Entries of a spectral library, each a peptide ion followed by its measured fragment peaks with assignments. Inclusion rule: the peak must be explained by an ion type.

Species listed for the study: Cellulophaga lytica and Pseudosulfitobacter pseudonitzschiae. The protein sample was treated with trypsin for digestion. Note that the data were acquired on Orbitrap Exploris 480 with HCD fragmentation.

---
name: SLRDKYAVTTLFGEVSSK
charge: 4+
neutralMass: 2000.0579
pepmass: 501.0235
x: [102.055, 120.081, 129.102, 136.076, 147.113, 159.077, 187.071, 205.098, 234.145, 321.177, 377.192, 420.246, 467.263, 508.780, 517.785, 549.286, 559.304, 568.309, 588.299, 606.310, 615.844, 624.854, 753.378, 763.404, 834.444]
int: [5, 100, 5, 3, 6, 4, 6, 4, 9, 26, 9, 21, 7, 7, 8, 12, 17, 17, 4, 71, 8, 8, 34, 4, 7]
ann: ["immonium E", "immonium F", "y(1)-H2O", "immonium Y", "y(1)", "GE-CO internal", "GE internal", "FG internal", "y(2)", "y(3)", "y(7)++", "y(4)", "b(8)++", "b(9)-H2O++", "b(9)++", "y(5)", "b(10)-H2O++", "b(10)++", "y(6)-H2O", "y(6)", "b(11)-H2O++", "b(11)++", "y(7)", "b(6)", "b(7)"]
Conf.: firm, 99%